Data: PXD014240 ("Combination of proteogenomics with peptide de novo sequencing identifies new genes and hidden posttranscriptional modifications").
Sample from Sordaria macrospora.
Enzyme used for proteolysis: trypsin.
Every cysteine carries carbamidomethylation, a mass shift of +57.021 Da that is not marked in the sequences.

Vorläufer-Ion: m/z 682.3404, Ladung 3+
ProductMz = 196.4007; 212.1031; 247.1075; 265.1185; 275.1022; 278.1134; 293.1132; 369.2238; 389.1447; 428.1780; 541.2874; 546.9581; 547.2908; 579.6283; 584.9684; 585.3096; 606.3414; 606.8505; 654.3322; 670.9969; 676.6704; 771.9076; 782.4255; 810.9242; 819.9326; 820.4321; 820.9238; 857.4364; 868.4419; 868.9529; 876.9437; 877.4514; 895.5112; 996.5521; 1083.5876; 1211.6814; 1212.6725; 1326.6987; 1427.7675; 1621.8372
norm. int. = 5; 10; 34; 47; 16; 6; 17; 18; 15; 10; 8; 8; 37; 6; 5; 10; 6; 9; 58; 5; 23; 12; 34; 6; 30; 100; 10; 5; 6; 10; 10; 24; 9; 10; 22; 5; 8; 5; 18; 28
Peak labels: 212.1031 is int. NP | 265.1185 is a2+ | 275.1022 is b2-H2O+ | 278.1134 is int. YN | 293.1132 is b2+ | 369.2238 is y3+ | 389.1447 is b3-H2O+ | 428.1780 is int. PNTD | 546.9581 is y15+++ | 584.9684 is y16+++ | 606.3414 is y11++ | 654.3322 is y6+ | 676.6704 is p-NH3+++ | 782.4255 is y7+ | 810.9242 is y15-H2O++ | 819.9326 is y15++ | 868.4419 is y16-NH3++ | 876.9437 is y16++ | 895.5112 is y8+ | 996.5521 is y9+ | 1083.5876 is y10+ | 1211.6814 is y11+ | 1326.6987 is y12+ | 1427.7675 is y13+ | 1621.8372 is y15-NH3+
Candidate peptides:
* EYNPNTDKSTLKGNNPPR (prob. 0.99)
Calculated mass: 2043.9974 Da
Error: +1.0 ppm
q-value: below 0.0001
Protein: laccase (SMACR_08663, A0A8S8ZMV0)
Residues whose order the peaks leave open: E1-Y2, P4-N5, G13-N15, P16-R18